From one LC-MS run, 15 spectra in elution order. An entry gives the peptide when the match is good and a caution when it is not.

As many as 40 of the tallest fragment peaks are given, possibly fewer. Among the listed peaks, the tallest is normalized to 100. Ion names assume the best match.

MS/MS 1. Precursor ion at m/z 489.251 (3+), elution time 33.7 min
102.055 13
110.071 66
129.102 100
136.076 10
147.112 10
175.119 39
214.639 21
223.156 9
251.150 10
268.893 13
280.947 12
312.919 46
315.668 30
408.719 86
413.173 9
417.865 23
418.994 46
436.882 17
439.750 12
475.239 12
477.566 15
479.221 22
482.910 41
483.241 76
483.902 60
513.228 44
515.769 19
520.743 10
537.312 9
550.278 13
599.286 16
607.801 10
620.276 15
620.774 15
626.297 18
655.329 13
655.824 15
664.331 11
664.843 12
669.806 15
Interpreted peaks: imm E = 102.055; imm H = 110.071; y1 = 175.119; y3++ = 214.639; a2 = 223.156; b2 = 251.150; y5++ = 315.668; parent-H2O+++ = 482.910; parent-NH3+++ = 483.241; y9++ = 550.278; y10-NH3++ = 599.286; y10++ = 607.801; y11-H2O++ = 655.329; y11-NH3++ = 655.824; y11++ = 664.331
Best match: HLDRSPESDRPR picked at isotope +1
Confidence: 0.99
Molecular formula: C59H97N23O21
Explained intensity: 37%
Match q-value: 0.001
Taxon: Homo sapiens
Observed mass: 1464.731 Da (M+1 peak)

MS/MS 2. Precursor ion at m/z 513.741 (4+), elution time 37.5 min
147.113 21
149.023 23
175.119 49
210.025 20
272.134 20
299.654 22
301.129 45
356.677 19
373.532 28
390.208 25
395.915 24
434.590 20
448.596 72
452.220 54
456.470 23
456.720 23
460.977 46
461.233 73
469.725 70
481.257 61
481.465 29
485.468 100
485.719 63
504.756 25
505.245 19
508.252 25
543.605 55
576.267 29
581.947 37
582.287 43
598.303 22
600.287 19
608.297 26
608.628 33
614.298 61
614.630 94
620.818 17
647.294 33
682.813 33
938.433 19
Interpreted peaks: y1 = 175.119; y5++ = 299.654; y6++ = 356.677; y3 = 390.208; y8++ = 469.725; y16++++ = 485.468; y16++++ M+1 = 485.719; y14+++ = 576.267; y5 = 598.303; y8 = 938.433
Best match: IPDHQRTS[+79.9663]VPENHAQSR
Confidence: 0.60
Lower-ranked matches: IPDHQRT[+79.9663]SVPENHAQSR [0.20]
Positional isomers that this scan does not fully resolve.
Observed mass: 2050.935 Da

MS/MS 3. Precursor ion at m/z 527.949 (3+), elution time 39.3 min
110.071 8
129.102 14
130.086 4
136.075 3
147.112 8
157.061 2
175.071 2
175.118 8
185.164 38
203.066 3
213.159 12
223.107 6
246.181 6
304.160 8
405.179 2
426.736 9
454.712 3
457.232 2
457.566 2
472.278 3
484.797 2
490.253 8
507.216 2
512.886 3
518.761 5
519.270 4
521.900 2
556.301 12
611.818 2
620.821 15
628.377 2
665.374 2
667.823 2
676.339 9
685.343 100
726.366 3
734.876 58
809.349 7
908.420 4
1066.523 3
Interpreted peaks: imm H = 110.071; y1 = 175.118; a2 = 185.164; b2 = 213.159; y2 = 304.160; y10+++ = 457.232; y10+++ M+1 = 457.566; y11+++ = 490.253; y8++ = 556.301; y9-H2O++ = 611.818; y9++ = 620.821; y10-H2O++ = 676.339; y10++ = 685.343; y11-NH3++ = 726.366; y11++ = 734.876
Best match: IVEEQRKIH[+15.9949]EER
Confidence: 0.65
Observed mass: 1580.825 Da

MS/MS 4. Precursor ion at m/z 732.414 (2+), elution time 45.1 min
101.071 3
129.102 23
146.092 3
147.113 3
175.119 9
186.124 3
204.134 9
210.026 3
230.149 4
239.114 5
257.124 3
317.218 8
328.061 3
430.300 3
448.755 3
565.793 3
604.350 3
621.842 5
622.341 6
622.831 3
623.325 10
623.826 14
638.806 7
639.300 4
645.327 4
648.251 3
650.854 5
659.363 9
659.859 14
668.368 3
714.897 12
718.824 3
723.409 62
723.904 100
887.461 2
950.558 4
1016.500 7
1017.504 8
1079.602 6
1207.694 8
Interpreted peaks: a1 = 101.071; y1-H2O = 129.102; y1 = 147.113; y2-H2O = 186.124; y2 = 204.134; b2-H2O = 239.114; b2 = 257.124; y3 = 317.218; y4 = 430.300; b9-NH3++ = 565.793; y10++ = 604.350; b10-H2O++ = 621.842; b10-NH3++ = 622.341; b5-NH3 = 648.251; b11-NH3++ = 650.854; b11++ = 659.363; y11-NH3++ = 659.859; parent-H2O++ = 723.409; parent-NH3++ = 723.904; y8 = 950.558; b8-H2O = 1016.500; b8-NH3 = 1017.504; y9 = 1079.602; y10 = 1207.694
Best match: QQKEEQKIILGK, carrying a sodium ion in place of a proton (+21.982 Da) at an undetermined site
Confidence: 0.90
Observed mass: 1462.813 Da

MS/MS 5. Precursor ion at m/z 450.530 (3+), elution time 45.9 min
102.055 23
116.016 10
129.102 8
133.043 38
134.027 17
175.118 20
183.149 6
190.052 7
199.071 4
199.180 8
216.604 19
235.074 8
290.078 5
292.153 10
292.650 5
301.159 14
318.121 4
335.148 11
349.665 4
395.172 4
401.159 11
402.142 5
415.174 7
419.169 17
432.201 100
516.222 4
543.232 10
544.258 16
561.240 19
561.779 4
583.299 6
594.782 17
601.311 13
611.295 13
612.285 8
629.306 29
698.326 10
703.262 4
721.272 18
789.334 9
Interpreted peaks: imm E = 102.055; a1 = 133.043; y1 = 175.118; y3++ = 216.604; int. C[+57.0215]E = 290.078; y2-NH3 = 318.121; y2 = 335.148; b6++ = 395.172; b3-H2O = 401.159; b3-NH3 = 402.142; y3-NH3 = 415.174; b3 = 419.169; y3 = 432.201; b4 = 516.222; y4-H2O = 543.232; y4 = 561.240; a5 = 601.311; b5-H2O = 611.295; b5 = 629.306; y5-H2O = 703.262; y5 = 721.272; b6 = 789.334
Best match: C[+57.0215]TR[+0.9840]PIC[+57.0215]EPC[+57.0215]R
Confidence: 0.25
Observed mass: 1348.568 Da

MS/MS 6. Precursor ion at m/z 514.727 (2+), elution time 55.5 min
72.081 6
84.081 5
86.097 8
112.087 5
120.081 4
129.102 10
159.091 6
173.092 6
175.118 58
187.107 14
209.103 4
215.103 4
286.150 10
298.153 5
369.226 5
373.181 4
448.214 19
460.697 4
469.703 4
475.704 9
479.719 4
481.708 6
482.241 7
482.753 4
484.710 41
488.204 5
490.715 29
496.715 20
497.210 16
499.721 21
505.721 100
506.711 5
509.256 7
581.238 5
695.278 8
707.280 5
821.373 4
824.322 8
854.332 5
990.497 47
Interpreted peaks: -
Best match: unknown
Observed mass: 1027.439 Da

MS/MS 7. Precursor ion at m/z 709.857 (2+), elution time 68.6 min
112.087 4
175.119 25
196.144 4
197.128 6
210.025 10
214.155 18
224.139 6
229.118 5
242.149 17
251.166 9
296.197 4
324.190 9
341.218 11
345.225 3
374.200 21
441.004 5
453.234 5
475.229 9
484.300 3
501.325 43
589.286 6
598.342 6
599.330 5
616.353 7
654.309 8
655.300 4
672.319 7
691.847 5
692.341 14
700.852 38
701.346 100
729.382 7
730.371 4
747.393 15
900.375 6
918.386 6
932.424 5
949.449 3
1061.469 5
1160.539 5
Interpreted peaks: imm R-NH3 = 112.087; y1 = 175.119; a2 = 214.155; b2-H2O = 224.139; int. VE = 229.118; b2 = 242.149; b3-NH3 = 324.190; b3 = 341.218; y6++ = 374.200; b4-NH3 = 453.234; y8++ = 475.229; y4-NH3 = 484.300; y4 = 501.325; y10++ = 589.286; y5-NH3 = 599.330; y5 = 616.353; b6-H2O = 654.309; b6 = 672.319; parent-H2O++ = 700.852; parent-NH3++ = 701.346; y6-NH3 = 730.371; y6 = 747.393; b8-H2O = 900.375; b8 = 918.386; y8-NH3 = 932.424; y8 = 949.449; y9-NH3 = 1061.469; y10-NH3 = 1160.539
Best match: QLVESDMN[+0.9840]GLRR
Confidence: 0.99
Molecular formula: C57H99N19O21S
Explained intensity: 84%
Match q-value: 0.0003
Observed mass: 1417.699 Da

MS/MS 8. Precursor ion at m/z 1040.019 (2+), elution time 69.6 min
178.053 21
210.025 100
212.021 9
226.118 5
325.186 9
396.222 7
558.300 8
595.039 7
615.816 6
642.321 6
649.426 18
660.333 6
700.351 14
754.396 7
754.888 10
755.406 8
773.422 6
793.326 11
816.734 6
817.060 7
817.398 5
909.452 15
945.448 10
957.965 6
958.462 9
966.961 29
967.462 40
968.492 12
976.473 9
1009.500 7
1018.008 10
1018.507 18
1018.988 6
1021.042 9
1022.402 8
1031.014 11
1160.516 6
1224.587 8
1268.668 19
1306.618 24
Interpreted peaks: int. PQV = 325.186; b4 = 396.222; b6-H2O = 642.321; b6 = 660.333; b7-H2O = 755.406; b7 = 773.422; b16++ = 909.452; b17-H2O++ = 957.965; b17-NH3++ = 958.462; b17++ = 966.961; b17++ M+1 = 967.462; parent-H2O++ = 1031.014; y11 = 1306.618
Best match: APQVYTIPPPKEQMAKDK and a calcium ion in place of two protons (+37.947 Da), position not fixed by the fragments
Confidence: 0.40
Observed mass: 2078.023 Da

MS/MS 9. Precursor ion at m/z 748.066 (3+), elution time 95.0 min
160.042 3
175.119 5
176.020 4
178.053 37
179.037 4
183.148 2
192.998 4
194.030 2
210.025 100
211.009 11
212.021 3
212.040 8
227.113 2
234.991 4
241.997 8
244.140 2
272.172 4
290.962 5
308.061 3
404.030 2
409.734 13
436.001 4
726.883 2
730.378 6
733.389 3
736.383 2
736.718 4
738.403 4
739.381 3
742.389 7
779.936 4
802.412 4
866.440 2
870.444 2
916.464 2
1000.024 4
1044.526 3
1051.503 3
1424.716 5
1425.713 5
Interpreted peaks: y1 = 175.119; b2-NH3 = 227.113; b2 = 244.140; y2 = 272.172; y6++ = 409.734; parent-NH3+++ = 742.389; y14++ = 802.412; y15++ = 866.440; b9 = 870.444; y7-NH3 = 916.464; y18++ = 1000.024; y8-NH3 = 1044.526; b14 = 1424.716; b14 M+1 = 1425.713
Best match: SRGPIQSSGPTIQDYLNRPR
Confidence: 0.90
Molecular formula: C95H156N32O31
Explained intensity: 21%
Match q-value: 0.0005
Observed mass: 2241.176 Da

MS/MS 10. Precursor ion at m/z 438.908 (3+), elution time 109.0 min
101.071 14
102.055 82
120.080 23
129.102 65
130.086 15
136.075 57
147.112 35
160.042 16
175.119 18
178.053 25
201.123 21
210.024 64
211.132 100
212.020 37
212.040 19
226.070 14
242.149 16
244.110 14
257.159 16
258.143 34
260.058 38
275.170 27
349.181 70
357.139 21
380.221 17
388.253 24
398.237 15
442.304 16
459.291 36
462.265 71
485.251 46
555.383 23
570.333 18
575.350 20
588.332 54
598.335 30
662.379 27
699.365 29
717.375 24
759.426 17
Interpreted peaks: imm Q = 101.071; y1-H2O = 129.102; y1-NH3 = 130.086; y1 = 147.112; y2-H2O = 257.159; y2-NH3 = 258.143; y2 = 275.170; b9++ = 485.251
Best match: SVRDTPAKNAQK
Confidence: 0.40
Observed mass: 1313.702 Da

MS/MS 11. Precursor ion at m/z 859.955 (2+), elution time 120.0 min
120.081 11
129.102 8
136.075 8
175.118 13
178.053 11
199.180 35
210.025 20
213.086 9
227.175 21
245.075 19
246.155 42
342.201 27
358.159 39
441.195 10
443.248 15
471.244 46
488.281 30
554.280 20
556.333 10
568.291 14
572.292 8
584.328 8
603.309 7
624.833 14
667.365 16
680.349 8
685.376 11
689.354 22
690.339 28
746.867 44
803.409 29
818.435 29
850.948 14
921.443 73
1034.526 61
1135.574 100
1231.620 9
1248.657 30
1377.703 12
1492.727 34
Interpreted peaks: y1 = 175.118; a2 = 199.180; b2 = 227.175; int. DE = 245.075; y2 = 246.155; b3 = 342.201; int. LDE = 358.159; a4 = 443.248; b4 = 471.244; y4 = 488.281; a5 = 556.333; y10++ = 568.291; b5 = 584.328; y5 = 603.309; y11++ = 624.833; b6-H2O = 667.365; y12-H2O++ = 680.349; b6 = 685.376; y12++ = 689.354; y6 = 690.339; y13++ = 746.867; y14++ = 803.409; y7 = 818.435; parent-H2O++ = 850.948; y8 = 921.443; y9 = 1034.526; y10 = 1135.574; b11 = 1231.620; y11 = 1248.657; y12 = 1377.703; y13 = 1492.727
Best match: ILDELTLCKSDLEAR
Confidence: 0.99
Molecular formula: C73H127N19O26S
Explained intensity: 89%
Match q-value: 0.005
Observed mass: 1717.895 Da

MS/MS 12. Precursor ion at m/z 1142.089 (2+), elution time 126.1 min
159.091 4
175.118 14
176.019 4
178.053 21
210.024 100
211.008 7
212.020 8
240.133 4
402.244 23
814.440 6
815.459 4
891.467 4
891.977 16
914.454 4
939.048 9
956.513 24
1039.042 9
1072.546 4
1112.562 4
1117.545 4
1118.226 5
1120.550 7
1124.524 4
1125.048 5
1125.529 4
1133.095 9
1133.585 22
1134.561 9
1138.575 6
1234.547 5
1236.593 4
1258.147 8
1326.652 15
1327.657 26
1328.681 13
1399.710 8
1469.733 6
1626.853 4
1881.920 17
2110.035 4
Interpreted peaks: -
Best match: no reliable match
Observed mass: 2282.163 Da

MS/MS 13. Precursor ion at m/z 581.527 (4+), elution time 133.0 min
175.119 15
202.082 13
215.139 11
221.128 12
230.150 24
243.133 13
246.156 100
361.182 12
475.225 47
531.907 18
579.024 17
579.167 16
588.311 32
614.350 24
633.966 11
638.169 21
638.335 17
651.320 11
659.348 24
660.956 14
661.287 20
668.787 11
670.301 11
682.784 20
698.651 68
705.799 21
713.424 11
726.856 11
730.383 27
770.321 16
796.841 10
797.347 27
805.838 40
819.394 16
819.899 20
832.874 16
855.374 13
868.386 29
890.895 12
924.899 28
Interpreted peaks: y1 = 175.119; int. LE-CO = 215.139; b2 = 230.150; int. LE = 243.133; y2 = 246.156; y3 = 361.182; y4 = 475.225; y5 = 588.311; b6 = 614.350; y6 = 659.348; y13++ = 705.799; b7 = 713.424; y7 = 730.383; y14++ = 770.321; y15-H2O++ = 796.841; y15++ = 805.838; b16++ = 832.874; y16++ = 855.374; b17++ = 868.386; y17++ = 890.895
Best match: TKLEAAVAEAEQQGEAALNDAR plus a calcium ion in place of two protons (+37.947 Da), site not determined
Confidence: 0.90
Observed mass: 2322.079 Da

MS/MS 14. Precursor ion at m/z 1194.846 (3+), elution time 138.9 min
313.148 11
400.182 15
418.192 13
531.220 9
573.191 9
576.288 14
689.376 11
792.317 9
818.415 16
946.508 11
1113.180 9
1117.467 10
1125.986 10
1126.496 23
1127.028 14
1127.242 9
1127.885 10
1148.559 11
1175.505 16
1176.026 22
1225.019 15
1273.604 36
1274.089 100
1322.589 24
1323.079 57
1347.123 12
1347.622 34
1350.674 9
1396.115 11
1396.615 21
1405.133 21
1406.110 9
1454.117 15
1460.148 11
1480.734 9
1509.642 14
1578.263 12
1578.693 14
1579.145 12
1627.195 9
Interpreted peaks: b3-H2O = 313.148; b4-H2O = 400.182; b4 = 418.192; b5-H2O = 531.220; y4 = 576.288; y5 = 689.376; b7 = 792.317; y6 = 818.415; y7 = 946.508; y17++ = 1117.467; y18-H3PO4++ = 1125.986; y18-H3PO4++ M+1 = 1126.496; y21++ = 1322.589; y21++ M+1 = 1323.079; y22-H3PO4++ = 1347.123; y22-H3PO4++ M+1 = 1347.622; y10 = 1350.674; y22++ = 1396.115; y22++ M+1 = 1396.615
Best match: TTQSMQDFPVVDS[+79.9663]EEEAEEEFQKELSQWR
Confidence: 0.80
Observed mass: 3581.516 Da

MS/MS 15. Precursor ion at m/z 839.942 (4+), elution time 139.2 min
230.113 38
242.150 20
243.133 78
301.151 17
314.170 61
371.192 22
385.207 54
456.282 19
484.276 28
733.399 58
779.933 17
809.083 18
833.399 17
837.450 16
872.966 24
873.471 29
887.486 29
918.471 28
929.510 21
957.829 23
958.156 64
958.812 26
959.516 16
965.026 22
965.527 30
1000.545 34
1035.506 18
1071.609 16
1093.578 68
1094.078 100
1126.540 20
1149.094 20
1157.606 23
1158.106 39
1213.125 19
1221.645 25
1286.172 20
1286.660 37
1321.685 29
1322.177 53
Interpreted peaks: int. AAV = 242.150; b2 = 243.133; b3 = 314.170; int. EAAV = 371.192; b4 = 385.207; a5 = 456.282; b5 = 484.276; y8 = 887.486; y10 = 1071.609
Best match: LEAAVAEAEQQGEAALADARC[+57.0215]KLAELEGALQK picked at isotope +3
Confidence: 0.55
Observed mass: 3355.739 Da (M+3 peak)

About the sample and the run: Species in the dataset: Homo sapiens and Mus musculus. Enzyme: trypsin. Instrument of acquisition: Q Exactive.